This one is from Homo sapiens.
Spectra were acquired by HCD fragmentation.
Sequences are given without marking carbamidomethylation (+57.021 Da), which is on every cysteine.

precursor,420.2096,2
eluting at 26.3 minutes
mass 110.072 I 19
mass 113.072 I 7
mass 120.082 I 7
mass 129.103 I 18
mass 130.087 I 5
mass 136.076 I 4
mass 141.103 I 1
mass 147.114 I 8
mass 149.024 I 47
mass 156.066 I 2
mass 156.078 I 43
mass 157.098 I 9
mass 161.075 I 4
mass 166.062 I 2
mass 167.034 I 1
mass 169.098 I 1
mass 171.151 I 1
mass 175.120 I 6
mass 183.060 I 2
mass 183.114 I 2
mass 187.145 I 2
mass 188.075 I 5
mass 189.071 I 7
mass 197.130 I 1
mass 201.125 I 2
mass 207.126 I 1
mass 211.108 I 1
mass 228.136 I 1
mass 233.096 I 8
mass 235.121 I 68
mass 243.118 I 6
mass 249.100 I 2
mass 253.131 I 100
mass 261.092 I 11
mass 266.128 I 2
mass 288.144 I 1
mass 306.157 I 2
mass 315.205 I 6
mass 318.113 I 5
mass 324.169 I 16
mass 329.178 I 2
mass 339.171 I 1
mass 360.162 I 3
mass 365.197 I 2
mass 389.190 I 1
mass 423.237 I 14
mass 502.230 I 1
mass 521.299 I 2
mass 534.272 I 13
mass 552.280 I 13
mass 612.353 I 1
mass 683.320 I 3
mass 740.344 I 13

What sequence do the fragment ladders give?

Precursor neutral mass is 838.405 Da (m/z 420.2096, charge state 2+).

y series, read from the C-terminus, beginning at water plus a proton (19.018):
y1 156.078: +137.060 = H
y2 253.131: +97.053 = P
y3 324.169: +71.038 = A
y4 423.237: +99.068 = V
y5 552.280: +129.043 = E
y6 683.320: +131.040 = M
y7 740.344: +57.024 = G
Delta (MH+ - last y): 99.07 = V

With a calculated mass of 838.401 Da, VGMEVAPH is the matched peptide.

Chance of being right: 0.99
Annotated peaks: 156.078 [y1] | 253.131 [y2] | 324.169 [y3] | 423.237 [y4] | 552.280 [y5] | 683.320 [y6] | 740.344 [y7] | 157.098 [b2] | 235.121 [y2-H2O] | 306.157 [y3-H2O] | 534.272 [y5-H2O] | 129.103 [a2] | 141.103 [int. AP-CO] | 161.075 [int. GM-CO] | 169.098 [int. AP] | 189.071 [int. GM] | 233.096 [int. ME-CO] | 261.092 [int. ME] | 318.113 [int. GME] | 360.162 [int. MEV] | 110.072 [imm(H)]